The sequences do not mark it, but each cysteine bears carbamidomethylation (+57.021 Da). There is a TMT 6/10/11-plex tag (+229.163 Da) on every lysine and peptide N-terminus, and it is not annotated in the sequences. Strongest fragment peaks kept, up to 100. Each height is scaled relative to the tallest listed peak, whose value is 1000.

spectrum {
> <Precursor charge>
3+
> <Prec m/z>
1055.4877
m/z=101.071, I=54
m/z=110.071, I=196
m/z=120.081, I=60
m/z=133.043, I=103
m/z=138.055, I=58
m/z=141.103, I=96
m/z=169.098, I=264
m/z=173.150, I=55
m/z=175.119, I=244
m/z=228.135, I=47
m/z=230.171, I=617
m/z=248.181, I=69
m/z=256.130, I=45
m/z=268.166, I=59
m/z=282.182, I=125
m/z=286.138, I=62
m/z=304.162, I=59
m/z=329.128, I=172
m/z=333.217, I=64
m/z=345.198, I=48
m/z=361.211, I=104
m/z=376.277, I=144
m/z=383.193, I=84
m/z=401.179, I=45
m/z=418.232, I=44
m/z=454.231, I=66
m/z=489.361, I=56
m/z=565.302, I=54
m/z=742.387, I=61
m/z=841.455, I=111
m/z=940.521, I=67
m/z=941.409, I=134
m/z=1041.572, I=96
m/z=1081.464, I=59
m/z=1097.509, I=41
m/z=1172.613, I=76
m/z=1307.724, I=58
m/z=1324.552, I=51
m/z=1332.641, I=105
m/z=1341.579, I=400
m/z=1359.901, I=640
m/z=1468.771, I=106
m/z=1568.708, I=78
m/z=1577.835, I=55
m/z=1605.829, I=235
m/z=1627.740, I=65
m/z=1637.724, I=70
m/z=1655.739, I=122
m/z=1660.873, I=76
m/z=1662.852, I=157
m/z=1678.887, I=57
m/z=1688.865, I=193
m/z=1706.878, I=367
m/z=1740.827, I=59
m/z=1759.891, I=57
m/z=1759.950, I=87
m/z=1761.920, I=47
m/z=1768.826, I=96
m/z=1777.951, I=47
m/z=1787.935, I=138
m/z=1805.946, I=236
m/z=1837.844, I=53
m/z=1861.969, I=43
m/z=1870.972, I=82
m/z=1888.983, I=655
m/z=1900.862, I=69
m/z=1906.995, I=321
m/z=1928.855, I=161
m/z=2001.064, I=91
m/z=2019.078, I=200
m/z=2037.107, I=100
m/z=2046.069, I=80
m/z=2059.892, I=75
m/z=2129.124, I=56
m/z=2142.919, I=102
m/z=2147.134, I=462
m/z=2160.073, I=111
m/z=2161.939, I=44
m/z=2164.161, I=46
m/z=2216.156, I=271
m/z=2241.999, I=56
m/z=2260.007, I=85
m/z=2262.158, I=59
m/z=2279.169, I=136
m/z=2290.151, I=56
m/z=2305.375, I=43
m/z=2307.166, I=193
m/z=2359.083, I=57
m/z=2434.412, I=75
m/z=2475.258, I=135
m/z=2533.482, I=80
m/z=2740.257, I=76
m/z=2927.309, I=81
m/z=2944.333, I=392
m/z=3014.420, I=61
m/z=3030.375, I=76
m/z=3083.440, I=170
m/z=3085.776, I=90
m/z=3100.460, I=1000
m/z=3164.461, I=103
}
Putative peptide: MGFCTDREDINSLCMTVVQNLM[Oxidation]ER
Reliability: 85%
Could also be: MGFCTDREDINSLCM[Oxidation]TVVQNLMER (prob. 15%)
The site of the modification is ambiguous.
Modified residues: oxidation on M22 | Elemental formula: C126[13C]4H215N36[15N]O44S5 | Precursor error: -0.6 ppm | Backbone bonds with an ion: 15 of 23 | From protein: Hydroxymethylglutaryl-CoA synthase, cytoplasmic (HMGCS1, Q01581) | Protein positions: 56-79 | Taxon: Homo sapiens | Neutral mass: 3163.441 Da
Matched peaks (best match):
imm. Q: 101.071
imm. F: 120.081
imm. C(cam): 133.043
y_1+: 175.119
whole tag: 230.171
y_2+: 304.162
a_1+: 333.217
b_1+: 361.211
b_2+: 418.232
b_3+: 565.302
y_6-CH4SO+: 742.387
y_7-CH4SO+: 841.455
y_8-CH4SO+: 940.521
b_6+: 941.409
y_9-CH4SO+: 1041.572
b_7+: 1097.509
y_10-CH4SO+: 1172.613
b_9-NH3+: 1324.552
y_11-CH4SO+: 1332.641
b_9+: 1341.579
b_11+: 1568.708
a_12+: 1627.740
b_12-H2O+: 1637.724
b_12+: 1655.739
a_13+: 1740.827
y_15-CH4SO+: 1759.891
b_13+: 1768.826
a_14+: 1900.862
b_14+: 1928.855
b_15+: 2059.892
b_16-H2O+: 2142.919
b_17-H2O+: 2241.999
b_17+: 2260.007
b_18+: 2359.083
y_23-CH4SO+: 2740.257
precursor+: 3164.461

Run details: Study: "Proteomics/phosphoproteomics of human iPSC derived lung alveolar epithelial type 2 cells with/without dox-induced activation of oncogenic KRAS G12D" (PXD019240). The material is from Homo sapiens. Conditions of this sample: strain: iPSC line with NKX2-1 GFP and SFTPC tdTomato reporters; material: iPSC-derived alveolar epithelial type 2 cells; genotype: doxycycline-inducible KRAS G12D in AAVS1; extract: whole proteome; tmt mix: doxycycline vs vehicle. Cleaved with trypsin. MS/MS acquired on Q Exactive HF-X. Fragment m/z values are singly charged equivalents where a charge could be assigned, and as recorded otherwise.